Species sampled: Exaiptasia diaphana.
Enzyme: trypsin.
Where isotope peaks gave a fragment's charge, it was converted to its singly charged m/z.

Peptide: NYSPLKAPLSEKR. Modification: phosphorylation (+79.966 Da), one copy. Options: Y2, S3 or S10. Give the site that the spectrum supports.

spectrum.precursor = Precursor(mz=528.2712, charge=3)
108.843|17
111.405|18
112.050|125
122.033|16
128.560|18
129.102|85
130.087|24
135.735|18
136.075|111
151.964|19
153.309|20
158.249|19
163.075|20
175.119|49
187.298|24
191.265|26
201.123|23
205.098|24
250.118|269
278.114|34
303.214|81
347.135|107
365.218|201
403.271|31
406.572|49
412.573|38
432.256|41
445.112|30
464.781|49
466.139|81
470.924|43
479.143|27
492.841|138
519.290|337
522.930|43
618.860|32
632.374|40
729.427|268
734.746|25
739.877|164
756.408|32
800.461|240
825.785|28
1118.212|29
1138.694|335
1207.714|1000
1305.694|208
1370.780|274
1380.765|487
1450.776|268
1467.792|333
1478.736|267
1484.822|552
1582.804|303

Placement on S3 fits b2+ at 278.114 and y11+ at 1305.694; placement on Y2 does not. The fragment evidence, y4+ at 519.290, y6+ at 729.427 and y10+ at 1138.694, agrees with S3 but not with S10. With the modification at S3, the peptide reads NYS[Phospho]PLKAPLSEKR.

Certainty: confident
Annotation:
  136.08 imm. Y
  175.12 y1+
  201.12 internal LS
  250.12 a2+
  278.11 b2+
  303.21 y2+
  347.14 b3-H3PO4+
  365.22 y6++
  432.26 y3+
  445.11 b3+
  464.78 y8++
  519.29 y4+
  632.37 y5+
  729.43 y6+
  756.41 b7-H3PO4+
  800.46 y7+
  1138.69 y10+
  1207.71 y11-H3PO4+
  1305.69 y11+
  1370.78 y12-H3PO4+
  1582.80 prec+